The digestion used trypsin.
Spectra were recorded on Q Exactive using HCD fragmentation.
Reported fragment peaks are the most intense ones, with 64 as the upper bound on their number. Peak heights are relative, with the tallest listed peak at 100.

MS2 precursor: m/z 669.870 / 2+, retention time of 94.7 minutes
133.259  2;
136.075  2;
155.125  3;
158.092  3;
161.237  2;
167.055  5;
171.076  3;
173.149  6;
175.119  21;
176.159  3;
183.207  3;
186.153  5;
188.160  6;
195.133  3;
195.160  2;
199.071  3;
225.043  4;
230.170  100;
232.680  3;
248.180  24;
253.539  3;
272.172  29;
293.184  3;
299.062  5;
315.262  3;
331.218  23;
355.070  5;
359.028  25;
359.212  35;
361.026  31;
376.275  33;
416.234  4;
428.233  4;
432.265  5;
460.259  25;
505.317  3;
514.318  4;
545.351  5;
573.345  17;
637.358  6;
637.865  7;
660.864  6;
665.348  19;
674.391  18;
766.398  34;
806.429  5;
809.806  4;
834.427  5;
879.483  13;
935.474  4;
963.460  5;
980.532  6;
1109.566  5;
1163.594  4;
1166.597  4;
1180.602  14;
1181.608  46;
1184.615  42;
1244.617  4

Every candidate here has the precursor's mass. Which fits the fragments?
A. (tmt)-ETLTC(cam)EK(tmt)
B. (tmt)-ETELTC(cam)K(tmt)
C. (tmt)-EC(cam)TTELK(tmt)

A: (tmt)-ETLTC(cam)EK(tmt). Matches among the b and y ions: 12 for A, 7 for B and 4 for C.

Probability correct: 0.99
Annotation:
| m/z | ion |
|---|---|
| 230.170 | cleaved tag |
| 331.218 | a1 |
| 359.212 | b1 |
| 376.275 | y1 |
| 432.265 | a2 |
| 460.259 | b2 |
| 505.317 | y2 |
| 545.351 | a3 |
| 573.345 | b3 |
| 660.864 | prec-H2O(2+) |
| 665.348 | y3 |
| 674.391 | b4 |
| 766.398 | y4 |
| 806.429 | a5 |
| 834.427 | b5 |
| 879.483 | y5 |
| 935.474 | a6 |
| 963.460 | b6 |
| 980.532 | y6 |